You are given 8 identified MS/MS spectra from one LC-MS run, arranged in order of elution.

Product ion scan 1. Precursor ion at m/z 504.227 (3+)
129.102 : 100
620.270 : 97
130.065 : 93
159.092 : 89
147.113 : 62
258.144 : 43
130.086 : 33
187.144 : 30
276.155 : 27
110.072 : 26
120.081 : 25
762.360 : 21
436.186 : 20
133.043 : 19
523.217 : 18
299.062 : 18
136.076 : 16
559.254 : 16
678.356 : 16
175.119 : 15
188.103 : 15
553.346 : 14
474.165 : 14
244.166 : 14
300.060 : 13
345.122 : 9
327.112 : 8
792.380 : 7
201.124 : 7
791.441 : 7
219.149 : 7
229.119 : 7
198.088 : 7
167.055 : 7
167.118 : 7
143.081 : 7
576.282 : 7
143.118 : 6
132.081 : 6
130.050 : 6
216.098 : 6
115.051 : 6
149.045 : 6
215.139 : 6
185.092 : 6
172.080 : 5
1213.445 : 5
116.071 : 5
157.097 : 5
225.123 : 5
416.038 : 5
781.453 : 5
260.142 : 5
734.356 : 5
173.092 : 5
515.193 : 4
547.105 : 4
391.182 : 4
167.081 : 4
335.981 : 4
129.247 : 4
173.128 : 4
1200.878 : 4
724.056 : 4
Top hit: KMTTNWEPSC[Carbamidomethyl]EK (0.99)
Modified residues: carbamidomethylation on C10
Elemental formula: C63H99N17O22S2
Backbone bonds with an ion: 8 of 11
Neutral mass: 1509.659 Da
Ions assigned: 147.113 y1; 276.155 y2; 436.186 y3; 523.217 y4; 620.270 y5; 260.142 b2; 576.282 b5; 762.360 b6; 129.102 y1-H2O; 130.086 y1-NH3; 258.144 y2-H2O; 559.254 b5-NH3; 157.097 int. PS-CO; 167.081 int. PS-H2O; 185.092 int. PS; 188.103 int. TN-CO; 198.088 int. TN-H2O; 216.098 int. TN; 327.112 int. PSC[Carbamidomethyl]-H2O; 345.122 int. PSC[Carbamidomethyl]; 474.165 int. EPSC[Carbamidomethyl]; 133.043 C(cam) immonium; 159.092 W immonium

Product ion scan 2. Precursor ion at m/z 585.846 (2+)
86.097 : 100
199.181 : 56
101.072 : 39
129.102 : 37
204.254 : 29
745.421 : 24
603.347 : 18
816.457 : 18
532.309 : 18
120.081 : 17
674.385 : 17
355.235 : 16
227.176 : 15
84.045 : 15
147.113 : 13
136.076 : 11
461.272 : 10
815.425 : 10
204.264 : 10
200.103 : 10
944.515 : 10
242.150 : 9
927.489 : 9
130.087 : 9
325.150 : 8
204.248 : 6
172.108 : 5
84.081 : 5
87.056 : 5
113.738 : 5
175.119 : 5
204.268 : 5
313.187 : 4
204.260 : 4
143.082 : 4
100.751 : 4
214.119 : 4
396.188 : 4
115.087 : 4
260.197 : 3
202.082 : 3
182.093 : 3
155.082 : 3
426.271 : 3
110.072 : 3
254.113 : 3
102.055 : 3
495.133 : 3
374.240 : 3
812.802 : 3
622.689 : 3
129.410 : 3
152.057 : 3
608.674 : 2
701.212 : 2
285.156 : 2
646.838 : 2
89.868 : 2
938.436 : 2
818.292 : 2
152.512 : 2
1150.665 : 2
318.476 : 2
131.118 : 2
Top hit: LIQAAAAASNLK (0.99)
Modified residues: none
Elemental formula: C51H91N15O16
Backbone bonds with an ion: 10 of 11
Neutral mass: 1169.677 Da
Ions assigned: 147.113 y1; 260.197 y2; 374.240 y3; 461.272 y4; 532.309 y5; 603.347 y6; 674.385 y7; 745.421 y8; 816.457 y9; 944.515 y10; 227.176 b2; 355.235 b3; 426.271 b4; 129.102 y1-H2O; 130.087 y1-NH3; 927.489 y10-NH3; 199.181 a2; 115.087 int. AA-CO; 143.082 int. AA; 172.108 int. QA-CO; 200.103 int. QA; 202.082 int. SN; 214.119 int. AAA; 242.150 int. IQ; 285.156 int. AAAA; 313.187 int. IQA; 84.045 Q-NH3 immonium; 84.081 K-NH3 immonium; 86.097 L/I immonium; 87.056 N immonium; 101.072 Q immonium

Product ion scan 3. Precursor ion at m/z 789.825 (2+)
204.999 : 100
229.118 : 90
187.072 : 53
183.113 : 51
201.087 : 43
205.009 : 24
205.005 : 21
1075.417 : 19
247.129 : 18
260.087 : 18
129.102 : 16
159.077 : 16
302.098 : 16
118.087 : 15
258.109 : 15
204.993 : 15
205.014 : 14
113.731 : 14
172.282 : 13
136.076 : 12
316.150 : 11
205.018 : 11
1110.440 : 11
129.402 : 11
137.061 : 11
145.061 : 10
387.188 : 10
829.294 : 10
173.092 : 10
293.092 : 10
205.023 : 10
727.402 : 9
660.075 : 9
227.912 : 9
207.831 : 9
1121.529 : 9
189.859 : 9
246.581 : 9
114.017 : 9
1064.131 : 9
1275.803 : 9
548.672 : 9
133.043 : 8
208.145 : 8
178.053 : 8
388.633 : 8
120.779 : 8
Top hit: SGDAGEGDASLDADAEV (0.90)
Modified residues: none
Elemental formula: C61H95N17O32
Backbone bonds with an ion: 5 of 16
Neutral mass: 1577.635 Da
Ions assigned: 118.087 y1; 247.129 y2; 145.061 b2; 260.087 b3; 1075.417 b12; 229.118 y2-H2O; 829.294 b10-H2O; 258.109 int. AGE; 302.098 int. EGD; 316.150 int. SLD; 387.188 int. DASL

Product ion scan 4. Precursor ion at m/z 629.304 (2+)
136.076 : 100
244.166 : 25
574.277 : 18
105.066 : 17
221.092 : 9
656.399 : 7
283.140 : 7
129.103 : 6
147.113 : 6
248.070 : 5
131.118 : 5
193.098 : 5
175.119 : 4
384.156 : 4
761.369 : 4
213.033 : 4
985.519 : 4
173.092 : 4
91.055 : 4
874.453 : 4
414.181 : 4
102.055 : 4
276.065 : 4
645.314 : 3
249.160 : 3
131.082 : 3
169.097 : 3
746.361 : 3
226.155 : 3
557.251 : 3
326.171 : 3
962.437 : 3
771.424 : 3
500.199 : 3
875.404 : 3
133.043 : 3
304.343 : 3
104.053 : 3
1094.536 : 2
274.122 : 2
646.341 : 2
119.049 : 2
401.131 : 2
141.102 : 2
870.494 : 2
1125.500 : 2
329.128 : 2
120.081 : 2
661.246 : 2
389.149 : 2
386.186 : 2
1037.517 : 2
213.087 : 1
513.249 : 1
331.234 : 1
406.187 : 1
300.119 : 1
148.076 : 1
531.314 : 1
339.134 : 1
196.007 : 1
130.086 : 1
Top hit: YGYLDDSTVPK (0.99)
Modified residues: none
Elemental formula: C57H84N12O20
Backbone bonds with an ion: 8 of 10
Neutral mass: 1256.593 Da
Ions assigned: 147.113 y1; 244.166 y2; 531.314 y5; 646.341 y6; 761.369 y7; 874.453 y8; 1037.517 y9; 1094.536 y10; 221.092 b2; 384.156 b3; 129.103 y1-H2O; 130.086 y1-NH3; 226.155 y2-H2O; 193.098 a2; 136.076 Y immonium
Further peaks fit a co-eluting peptide: SC[Carbamidomethyl]PANMVYSETAPAC[Carbamidomethyl]AR (3+), giving 175.119 y1; 248.070 b2; 406.187 y3; 574.277 y5; 645.314 y6; 661.246 b6; 746.361 y7; 875.404 y8; 962.437 y9; 1125.500 y10

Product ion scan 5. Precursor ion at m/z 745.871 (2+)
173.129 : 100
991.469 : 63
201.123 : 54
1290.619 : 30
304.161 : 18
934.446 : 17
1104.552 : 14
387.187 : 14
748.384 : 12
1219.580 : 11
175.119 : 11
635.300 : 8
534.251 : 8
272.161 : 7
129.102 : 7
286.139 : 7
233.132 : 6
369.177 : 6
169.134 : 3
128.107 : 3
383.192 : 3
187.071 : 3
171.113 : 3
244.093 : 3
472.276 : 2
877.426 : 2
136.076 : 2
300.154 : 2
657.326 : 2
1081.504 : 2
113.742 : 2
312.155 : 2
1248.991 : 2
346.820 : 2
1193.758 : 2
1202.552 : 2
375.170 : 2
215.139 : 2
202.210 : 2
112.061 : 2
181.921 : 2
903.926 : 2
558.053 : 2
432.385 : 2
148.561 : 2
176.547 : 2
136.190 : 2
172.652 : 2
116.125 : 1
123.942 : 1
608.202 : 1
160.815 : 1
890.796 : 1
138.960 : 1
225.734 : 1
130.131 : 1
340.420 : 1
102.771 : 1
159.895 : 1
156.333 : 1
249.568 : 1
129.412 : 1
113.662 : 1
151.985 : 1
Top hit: TVADLGGELTTEER (0.99)
Modified residues: none
Elemental formula: C61H103N17O26
Backbone bonds with an ion: 11 of 13
Neutral mass: 1489.727 Da
Ions assigned: 175.119 y1; 304.161 y2; 534.251 y4; 635.300 y5; 748.384 y6; 877.426 y7; 934.446 y8; 991.469 y9; 1104.552 y10; 1219.580 y11; 1290.619 y12; 201.123 b2; 272.161 b3; 387.187 b4; 1202.552 y11-NH3; 369.177 b4-H2O; 173.129 a2; 171.113 int. VA; 187.071 int. AD; 215.139 int. LT; 244.093 int. GGE; 286.139 int. VAD; 300.154 int. ADL

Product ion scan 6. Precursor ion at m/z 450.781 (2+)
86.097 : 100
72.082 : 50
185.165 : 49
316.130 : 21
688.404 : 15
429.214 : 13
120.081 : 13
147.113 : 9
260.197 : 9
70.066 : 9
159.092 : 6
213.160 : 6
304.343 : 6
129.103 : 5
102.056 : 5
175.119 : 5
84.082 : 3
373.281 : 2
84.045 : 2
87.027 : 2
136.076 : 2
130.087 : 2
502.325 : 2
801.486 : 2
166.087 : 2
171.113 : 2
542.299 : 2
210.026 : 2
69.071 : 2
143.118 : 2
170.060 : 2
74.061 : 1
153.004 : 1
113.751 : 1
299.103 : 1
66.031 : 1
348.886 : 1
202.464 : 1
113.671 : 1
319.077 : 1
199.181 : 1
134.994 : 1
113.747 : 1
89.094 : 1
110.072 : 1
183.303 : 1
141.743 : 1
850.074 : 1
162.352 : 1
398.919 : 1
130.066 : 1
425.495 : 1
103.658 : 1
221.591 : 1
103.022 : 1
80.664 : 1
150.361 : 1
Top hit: VIWEIIK (0.99)
Modified residues: none
Elemental formula: C45H73N9O10
Backbone bonds with an ion: 6 of 6
Neutral mass: 899.547 Da
Ions assigned: 147.113 y1; 260.197 y2; 373.281 y3; 502.325 y4; 688.404 y5; 801.486 y6; 213.160 b2; 129.103 y1-H2O; 130.087 y1-NH3; 185.165 a2; 316.130 int. WE; 429.214 int. IWE; 542.299 int. IWEI; 72.082 V immonium; 84.045 E-H2O immonium; 84.082 K-NH3 immonium; 86.097 L/I immonium; 102.056 E immonium; 159.092 W immonium

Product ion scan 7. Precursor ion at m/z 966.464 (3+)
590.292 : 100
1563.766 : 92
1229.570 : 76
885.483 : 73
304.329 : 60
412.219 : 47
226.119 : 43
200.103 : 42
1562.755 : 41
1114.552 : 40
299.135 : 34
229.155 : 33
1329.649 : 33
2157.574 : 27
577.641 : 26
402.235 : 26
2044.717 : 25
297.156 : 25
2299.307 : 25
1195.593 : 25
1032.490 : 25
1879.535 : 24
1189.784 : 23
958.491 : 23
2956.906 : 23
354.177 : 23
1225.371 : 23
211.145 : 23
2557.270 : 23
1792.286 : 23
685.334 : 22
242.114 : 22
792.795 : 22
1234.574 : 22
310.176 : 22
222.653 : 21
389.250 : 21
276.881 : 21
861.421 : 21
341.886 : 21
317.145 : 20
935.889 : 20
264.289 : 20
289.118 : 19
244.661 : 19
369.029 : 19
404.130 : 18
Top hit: GTTGLGFSIGGGTDNPHVDNDYGIYITR (0.90)
Modified residues: none
Elemental formula: C126H189N35O44
Backbone bonds with an ion: 7 of 27
Neutral mass: 2896.370 Da
Ions assigned: 389.250 y3; 885.483 y7; 1114.552 y9; 1229.570 y10; 1562.755 y13; 1234.574 y23²⁺; 317.145 b4; 242.114 b3-H2O; 299.135 b4-H2O; 412.219 b5-H2O

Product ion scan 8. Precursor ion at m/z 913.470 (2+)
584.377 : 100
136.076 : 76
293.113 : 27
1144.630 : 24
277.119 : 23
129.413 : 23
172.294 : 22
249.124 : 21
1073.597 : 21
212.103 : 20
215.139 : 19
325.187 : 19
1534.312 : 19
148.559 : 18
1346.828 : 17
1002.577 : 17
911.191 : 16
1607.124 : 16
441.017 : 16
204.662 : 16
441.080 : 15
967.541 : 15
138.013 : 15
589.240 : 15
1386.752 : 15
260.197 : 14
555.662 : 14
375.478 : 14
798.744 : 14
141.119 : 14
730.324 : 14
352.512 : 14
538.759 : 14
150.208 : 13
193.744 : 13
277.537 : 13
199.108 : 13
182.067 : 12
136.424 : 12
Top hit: EFYEIANDFIPNILK (0.90)
Modified residues: none
Elemental formula: C87H128N18O25
Backbone bonds with an ion: 6 of 14
Neutral mass: 1824.925 Da
Ions assigned: 260.197 y2; 584.377 y5; 1073.597 y9; 1144.630 y10; 1386.752 y12; 277.119 b2; 249.124 a2; 325.187 int. IPN; 136.076 Y immonium

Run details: Digestion of the proteins employed trypsin. The measurements were made on Q Exactive.